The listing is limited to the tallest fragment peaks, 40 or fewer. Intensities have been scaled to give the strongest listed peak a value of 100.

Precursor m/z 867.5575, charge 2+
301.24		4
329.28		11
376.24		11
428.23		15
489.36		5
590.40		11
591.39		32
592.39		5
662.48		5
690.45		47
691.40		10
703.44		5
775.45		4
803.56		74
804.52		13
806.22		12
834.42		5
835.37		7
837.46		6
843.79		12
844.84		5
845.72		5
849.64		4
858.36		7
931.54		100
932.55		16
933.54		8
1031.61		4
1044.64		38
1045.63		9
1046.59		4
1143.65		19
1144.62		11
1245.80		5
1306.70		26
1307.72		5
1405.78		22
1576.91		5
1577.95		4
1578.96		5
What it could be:
- (tmt)-VVYVLPMLTIK(tmt) (confident, 99%)
Formula: C78[13C]8H146N14[15N]2O18S | Calculated mass: 1733.0931 Da | Intensity explained: 84% | Bond coverage: 10 of 10 | Organism: Mus musculus | Residues whose order the peaks leave open: none
Interpreted peaks: 376.24 is y1 +K(tmt), 489.36 is y2 +I, 590.40 is y3 +T, 703.44 is y4 +L, 834.42 is y5 +M, 931.54 is y6 +P, 1044.64 is y7 +L, 1143.65 is y8 +V, 1306.70 is y9 +Y, 1405.78 is y10 +V, 329.28 is b1 +(tmt)-V, 428.23 is b2 +V, 591.39 is b3 +Y, 690.45 is b4 +V, 803.56 is b5 +L, 1031.61 is b7 +PM, 1245.80 is b9 +LT, 301.24 is a1, 662.48 is a4, 775.45 is a5, 592.39 is b3 iso1, 691.40 is b4 iso1, 804.52 is b5 iso1, 932.55 is y6 iso1, 1045.63 is y7 iso1, 1307.72 is y9 iso1

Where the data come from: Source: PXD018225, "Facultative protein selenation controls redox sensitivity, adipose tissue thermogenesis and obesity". Derived from Mus musculus. Tissue homogenized with TCEP and iodoacetamide or NEM alkylation, LysC/trypsin digestion, C18 SPE; nanoLC C18 180 min gradient, data-dependent MS/MS on Orbitrap (Fusion/Velos), some experiments with TMT SPS-MS3 quantitation. The protein sample was treated with trypsin for digestion. Run on LTQ Orbitrap Velos, fragmented with CID. The fragment scans are low resolution (about ±0.5 m/z).